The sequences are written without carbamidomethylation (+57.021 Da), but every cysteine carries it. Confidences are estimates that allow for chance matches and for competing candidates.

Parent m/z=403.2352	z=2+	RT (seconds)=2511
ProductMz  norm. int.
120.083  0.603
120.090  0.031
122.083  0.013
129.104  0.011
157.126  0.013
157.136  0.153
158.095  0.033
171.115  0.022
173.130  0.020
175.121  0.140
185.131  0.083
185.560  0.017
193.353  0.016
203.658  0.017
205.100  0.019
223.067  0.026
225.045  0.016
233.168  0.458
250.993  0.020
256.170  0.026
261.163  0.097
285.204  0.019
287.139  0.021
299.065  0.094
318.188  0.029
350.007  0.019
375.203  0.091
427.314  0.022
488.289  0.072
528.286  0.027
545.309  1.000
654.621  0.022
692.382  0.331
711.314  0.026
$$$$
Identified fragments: 175.12: y1 +R | 375.20: y3 +AQ[+0.9840] | 488.29: y4 +L | 545.31: y5 +G | 692.38: y6 +F | 261.16: b2 +LF | 318.19: b3 +G | 158.10: y1-NH3 | 287.14: y2-NH3 | 528.29: y5-NH3 | 233.17: a2 | 157.14: internal LA-CO | 171.12: internal GL | 185.13: internal LA | 205.10: internal FG | 120.08: F immonium
Assignment: LFGLAQ[+0.9840]R
How sure: 0.99
Also possible: none in contention
Elemental formula: C37H60N10O10; Calculated monoisotopic mass: 804.4494 Da; Intensity explained: 88%; Bonds covered: 5 of 6; From protein: Nuclear factor NF-kappa-B p100 subunit (NFKB2, Q00653)

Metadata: organism=Homo sapiens. Enzyme: trypsin. The data were collected using HCD fragmentation.